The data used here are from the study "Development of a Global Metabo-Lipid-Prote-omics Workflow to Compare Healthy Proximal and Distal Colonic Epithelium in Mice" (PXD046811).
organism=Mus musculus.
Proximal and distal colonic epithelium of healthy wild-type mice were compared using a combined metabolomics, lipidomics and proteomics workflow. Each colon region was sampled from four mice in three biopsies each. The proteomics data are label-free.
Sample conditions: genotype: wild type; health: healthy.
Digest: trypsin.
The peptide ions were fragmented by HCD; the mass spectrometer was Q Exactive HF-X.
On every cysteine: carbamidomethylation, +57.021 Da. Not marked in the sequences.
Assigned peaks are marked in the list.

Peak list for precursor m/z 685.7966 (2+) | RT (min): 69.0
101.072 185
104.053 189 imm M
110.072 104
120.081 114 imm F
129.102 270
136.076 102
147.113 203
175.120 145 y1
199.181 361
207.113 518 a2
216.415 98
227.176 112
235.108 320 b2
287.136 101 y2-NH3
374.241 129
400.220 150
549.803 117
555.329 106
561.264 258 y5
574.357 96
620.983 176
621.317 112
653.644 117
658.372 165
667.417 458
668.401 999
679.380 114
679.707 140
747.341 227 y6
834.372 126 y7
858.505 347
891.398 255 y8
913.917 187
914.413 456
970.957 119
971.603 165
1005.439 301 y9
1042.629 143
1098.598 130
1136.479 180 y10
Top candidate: SFMNGSWGAEER 99%
PTMs: none
Calculated monoisotopic mass: 1369.5721 Da
Share of listed intensity explained: 32%
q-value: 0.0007
Source protein: Galectin-4 (Lgals4, Q8K419)
Residues: 253-264
Cleavage: one end was not made by the enzyme
Stretches of unproven order: S1-F2, G8-E11